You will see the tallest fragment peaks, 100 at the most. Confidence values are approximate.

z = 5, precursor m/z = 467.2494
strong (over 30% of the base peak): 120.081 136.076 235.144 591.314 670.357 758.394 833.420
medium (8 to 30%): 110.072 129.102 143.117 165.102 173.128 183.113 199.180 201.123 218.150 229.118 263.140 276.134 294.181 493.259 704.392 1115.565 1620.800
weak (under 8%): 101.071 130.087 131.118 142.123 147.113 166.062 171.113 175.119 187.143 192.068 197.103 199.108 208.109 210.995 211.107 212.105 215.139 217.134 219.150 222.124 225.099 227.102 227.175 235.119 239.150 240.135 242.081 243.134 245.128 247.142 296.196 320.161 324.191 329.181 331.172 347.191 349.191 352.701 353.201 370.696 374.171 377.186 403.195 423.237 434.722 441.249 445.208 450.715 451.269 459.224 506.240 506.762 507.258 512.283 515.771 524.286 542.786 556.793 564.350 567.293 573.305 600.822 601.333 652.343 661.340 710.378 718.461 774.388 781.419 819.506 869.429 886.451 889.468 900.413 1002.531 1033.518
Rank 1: QKYPDREIVAVFQPHTFTR [99%]
Modifications: none | Protein: UDP-N-acetylmuramate--L-alanine ligase (murC, P40778) | Location: 329-347 | Order not shown by the fragments: Q1-E7, V9-A10, F17-T18
Peaks accounted for: 136.076: Y immonium | 758.394: y6 | 120.081: b2-H2O++ | 110.072: H immonium | 1115.565: y9-NH3 | 524.286: y4 | 240.135: b2-NH3 | 175.119: y1 | 101.071: a1 | 869.429: y7-NH3 | 507.258: y4-NH3 | 239.150: b2-H2O | 1033.518: y8 | 434.722: y7-H2O++ | 370.696: y6-H2O++ | 506.762: b8-H2O++ | 331.172: y5++ | 661.340: y5 | 450.715: b7-NH3++ | 556.793: b9-NH3++ | 403.195: b3-NH3 | 423.237: y3 | 900.413: b7-NH3 | 710.378: internal-PDREIV | 886.451: y7 | 600.822: b10++ | 515.771: b8++ | 459.224: b7++

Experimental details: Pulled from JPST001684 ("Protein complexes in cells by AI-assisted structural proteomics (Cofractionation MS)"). In terms of species, the sample is from Bacillus subtilis subsp. subtilis str. 168. Experimental condition: strain: 168. The protein sample was treated with trypsin for digestion. Acquired on Q Exactive.